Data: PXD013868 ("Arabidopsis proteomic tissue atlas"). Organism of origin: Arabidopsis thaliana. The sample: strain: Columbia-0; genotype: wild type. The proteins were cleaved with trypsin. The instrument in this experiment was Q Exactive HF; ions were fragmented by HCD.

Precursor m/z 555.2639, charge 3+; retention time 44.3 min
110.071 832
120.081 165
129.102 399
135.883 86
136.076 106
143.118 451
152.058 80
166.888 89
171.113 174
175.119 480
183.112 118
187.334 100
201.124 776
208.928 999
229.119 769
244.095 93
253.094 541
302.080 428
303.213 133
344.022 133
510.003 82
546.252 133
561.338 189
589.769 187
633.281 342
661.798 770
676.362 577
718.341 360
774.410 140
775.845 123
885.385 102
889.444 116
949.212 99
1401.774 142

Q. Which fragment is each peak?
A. 175.119 [y1], 303.213 [y2], 774.410 [y6], 889.444 [y7], 546.252 [y9^2], 589.769 [y10^2], 633.281 [y11^2], 661.798 [y12^2], 718.341 [y13^2], 775.845 [y14^2], 229.119 [b2], 201.124 [a2], 143.118 [int LG-28], 171.113 [int LG], 244.095 [int DQ]

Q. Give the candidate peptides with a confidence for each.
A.
1. LDLGSSSDDQDDIKR (99%)

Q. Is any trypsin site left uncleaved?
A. 1 found, after K14.

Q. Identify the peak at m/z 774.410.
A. m/z 774.410 is identified as y6, representing the last 6 residues (QDDIKR), charge 1+.

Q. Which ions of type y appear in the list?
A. y1, y2, y6, y7, y9, y10, y11, y12, y13 and y14.